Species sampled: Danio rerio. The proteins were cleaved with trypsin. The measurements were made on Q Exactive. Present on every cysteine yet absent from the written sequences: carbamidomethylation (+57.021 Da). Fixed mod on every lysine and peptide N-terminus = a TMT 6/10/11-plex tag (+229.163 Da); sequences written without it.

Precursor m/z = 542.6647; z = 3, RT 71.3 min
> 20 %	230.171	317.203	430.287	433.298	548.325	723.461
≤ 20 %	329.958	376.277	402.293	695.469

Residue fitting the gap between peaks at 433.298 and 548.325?
Gap 115.027: aspartate (D), residue mass 115.027.

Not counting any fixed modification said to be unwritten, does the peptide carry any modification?
The answer is no.

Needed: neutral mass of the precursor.
The m/z less the proton mass (1.00728), all multiplied by 3, is 1624.972 Da.

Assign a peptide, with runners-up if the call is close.
SLPPVLELDGK, firm

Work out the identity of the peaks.
430.287 = b2; 230.171 = cleaved tag; 723.461 = b5; 548.325 = y3; 433.298 = y2; 317.203 = b1; 376.277 = y1; 402.293 = a2; 695.469 = a5

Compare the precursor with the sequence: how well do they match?
The calculated value is m/z 542.6675, and the resulting error is -5.1 ppm.